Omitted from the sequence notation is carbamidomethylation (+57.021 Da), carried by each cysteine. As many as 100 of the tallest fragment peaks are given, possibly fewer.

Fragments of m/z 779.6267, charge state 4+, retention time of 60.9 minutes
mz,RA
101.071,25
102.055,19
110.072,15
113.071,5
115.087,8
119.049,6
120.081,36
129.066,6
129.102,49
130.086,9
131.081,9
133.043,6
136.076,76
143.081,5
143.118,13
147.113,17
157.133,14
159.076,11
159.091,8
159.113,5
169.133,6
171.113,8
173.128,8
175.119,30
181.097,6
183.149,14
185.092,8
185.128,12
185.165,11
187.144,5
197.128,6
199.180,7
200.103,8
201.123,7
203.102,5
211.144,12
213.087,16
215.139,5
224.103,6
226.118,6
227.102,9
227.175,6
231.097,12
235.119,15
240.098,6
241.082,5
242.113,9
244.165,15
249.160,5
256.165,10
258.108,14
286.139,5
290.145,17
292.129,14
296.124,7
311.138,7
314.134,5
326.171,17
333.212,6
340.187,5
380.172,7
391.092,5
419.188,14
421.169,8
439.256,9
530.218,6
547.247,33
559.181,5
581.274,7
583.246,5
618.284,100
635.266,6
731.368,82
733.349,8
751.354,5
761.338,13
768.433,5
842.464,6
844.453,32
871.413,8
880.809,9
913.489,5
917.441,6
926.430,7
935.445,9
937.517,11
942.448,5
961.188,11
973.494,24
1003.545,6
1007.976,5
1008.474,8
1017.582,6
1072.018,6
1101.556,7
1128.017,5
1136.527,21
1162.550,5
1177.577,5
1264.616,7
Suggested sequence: GTTETYQQWKDKAQSVYQELLAQEDR
Conf.: 0.90
Other candidates: none found
Theoretical neutral mass: 3114.4894 Da
Mass error: -3.8 ppm
Bond coverage: 11 of 25
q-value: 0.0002
Order taken from the database: G1-T2, T3-V16
Matched peaks: {"y1": 175.12, "y2": 290.15, "y3": 419.19, "y4": 547.25, "y5": 618.28, "y6": 731.37, "y7": 844.45, "y8": 973.49, "y9": 1101.56, "y10": 1264.62, "b2": 159.08, "b17^2": 1007.98, "b18^2": 1072.02, "b19^2": 1136.53, "y4-NH3": 530.22, "b3-H2O": 242.11, "b6-H2O": 635.27, "b16-H2O^2": 917.44, "b19-NH3^2": 1128.02, "a2": 131.08, "internal LA-CO": 157.13, "internal TT-H2O": 185.09, "internal LA": 185.13, "internal LL-CO": 199.18, "internal AQ": 200.10, "internal TT": 203.10, "internal TE-H2O": 213.09, "internal LL": 227.18, "internal TE": 231.10, "internal QE-H2O": 240.10, "internal QE": 258.11, "internal YQ": 292.13, "internal YQE": 421.17, "imm Q": 101.07, "imm E": 102.06, "imm Y": 136.08, "imm W": 159.09, "b17^2 isotope": 1008.47}

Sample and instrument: enzyme=trypsin. The instrument was Q Exactive HF-X.